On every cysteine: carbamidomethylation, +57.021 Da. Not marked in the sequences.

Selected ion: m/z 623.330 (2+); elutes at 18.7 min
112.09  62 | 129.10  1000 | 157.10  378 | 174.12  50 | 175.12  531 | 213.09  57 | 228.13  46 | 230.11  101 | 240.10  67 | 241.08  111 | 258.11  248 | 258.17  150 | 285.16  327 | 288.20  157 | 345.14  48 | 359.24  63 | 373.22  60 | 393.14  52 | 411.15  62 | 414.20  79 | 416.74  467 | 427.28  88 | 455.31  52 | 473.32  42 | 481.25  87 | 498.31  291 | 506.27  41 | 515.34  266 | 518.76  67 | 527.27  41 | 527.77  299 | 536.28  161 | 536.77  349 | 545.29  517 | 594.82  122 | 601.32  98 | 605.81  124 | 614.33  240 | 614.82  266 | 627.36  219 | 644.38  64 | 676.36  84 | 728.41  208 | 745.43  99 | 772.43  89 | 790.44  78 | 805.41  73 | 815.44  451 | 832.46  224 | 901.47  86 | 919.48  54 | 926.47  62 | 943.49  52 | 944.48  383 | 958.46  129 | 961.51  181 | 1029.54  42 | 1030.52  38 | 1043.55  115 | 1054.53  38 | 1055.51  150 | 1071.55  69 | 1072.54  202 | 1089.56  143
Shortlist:
1) GVQESTEARLR, almost certain
PTMs: none
Monoisotopic mass: 1244.6473 Da
Neutral mass: 1244.645 Da
Peak identities: 129.10 [a2], 175.12 [y1], 545.29 [y9²⁺], 416.74 [y7²⁺], 815.44 [y7-NH3], 944.48 [y8-NH3], 157.10 [b2], 536.77 [y9-NH3²⁺], 285.16 [b3], 498.31 [y4-NH3], 614.82 [precursor-NH3²⁺], 515.34 [y4], 258.11 [int QE], 614.33 [precursor-H2O²⁺], 832.46 [y7], 627.36 [y5-NH3], 728.41 [y6-NH3], 1072.54 [y9-NH3], 961.51 [y8], 288.20 [y2], 1089.56 [y9], 958.46 [b9], 594.82 [y10²⁺], 1043.55 [a10], 230.11 [int QE-CO], 745.43 [y6], 427.28 [y3-NH3], 481.25 [y8²⁺], 414.20 [b4], 1071.55 [b10], 240.10 [int QE-H2O], 644.38 [y5], 112.09 [Imm-R-NH3], 373.22 [y6²⁺], 943.49 [y8-H2O], 345.14 [int QES], 228.13 [int VQ], 527.27 [b10-H2O²⁺]

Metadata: Conditions of this sample: run type: standard. The fragments were produced by HCD. These are synthetic peptides, not a digest.